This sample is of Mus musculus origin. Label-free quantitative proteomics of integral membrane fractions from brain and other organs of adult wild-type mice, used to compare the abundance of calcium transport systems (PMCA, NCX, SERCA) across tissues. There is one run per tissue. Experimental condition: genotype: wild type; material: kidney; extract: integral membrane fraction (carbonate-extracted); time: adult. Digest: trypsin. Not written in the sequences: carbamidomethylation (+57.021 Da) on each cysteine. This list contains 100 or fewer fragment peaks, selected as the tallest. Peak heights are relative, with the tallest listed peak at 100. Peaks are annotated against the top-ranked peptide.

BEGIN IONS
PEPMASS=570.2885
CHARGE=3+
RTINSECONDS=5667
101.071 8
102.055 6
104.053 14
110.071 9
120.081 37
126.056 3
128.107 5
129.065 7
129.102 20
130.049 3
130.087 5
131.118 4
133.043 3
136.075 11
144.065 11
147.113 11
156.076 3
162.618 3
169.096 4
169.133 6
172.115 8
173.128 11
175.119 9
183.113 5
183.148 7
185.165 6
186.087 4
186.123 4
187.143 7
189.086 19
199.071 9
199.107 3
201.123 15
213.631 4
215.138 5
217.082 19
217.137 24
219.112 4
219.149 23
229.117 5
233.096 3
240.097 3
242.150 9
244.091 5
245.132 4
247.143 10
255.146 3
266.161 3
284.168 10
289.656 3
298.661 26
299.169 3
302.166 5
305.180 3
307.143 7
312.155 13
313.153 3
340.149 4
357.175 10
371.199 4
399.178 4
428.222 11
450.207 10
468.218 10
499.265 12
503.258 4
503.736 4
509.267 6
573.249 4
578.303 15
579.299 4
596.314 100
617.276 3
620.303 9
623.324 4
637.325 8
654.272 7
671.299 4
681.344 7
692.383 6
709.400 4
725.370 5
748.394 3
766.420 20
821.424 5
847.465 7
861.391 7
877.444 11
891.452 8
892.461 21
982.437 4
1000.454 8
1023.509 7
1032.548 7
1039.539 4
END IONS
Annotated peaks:
147.113  y1
284.168  y2
371.199  y3
428.222  y4
499.265  y5
596.314  y6
298.661  y6^2+
709.400  y7
766.420  y8
1023.509  y10
217.082  b2
573.249  b5
1000.454  b9
129.102  y1-H2O
130.087  y1-NH3
266.161  y2-H2O
578.303  y6-H2O
579.299  y6-NH3
289.656  y6-H2O^2+
692.383  y7-NH3
877.444  y9-NH3
503.258  y10-H2O^2+
681.344  y13-H2O^2+
199.071  b2-H2O
312.155  b3-H2O
982.437  b9-H2O
189.086  a2
302.166  a3
129.065  int(AG)
169.096  int(PA)
186.087  int(QG)
187.143  int(TL-CO)
201.123  int(DL-CO)
215.138  int(TL)
229.117  int(DL)
242.150  int(LQ)
244.091  int(QD)
299.169  int(QGL)
313.153  int(PAGS)
357.175  int(LQD)
450.207  int(PAGSH)
101.071  imm. Q
102.055  imm. E
110.071  imm. H
Putative IDs:
1. DTLQDLEQGLPAGSHK (99%)
Mods: none
Elemental formula: C72H117N21O27
Monoisotopic mass: 1707.8428 Da
Explained intensity: 56%
Bonds covered: 11 of 15
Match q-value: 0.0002
Species: Mus musculus
Stretches of unproven order: D1-T2, L3-D5, E7-Q8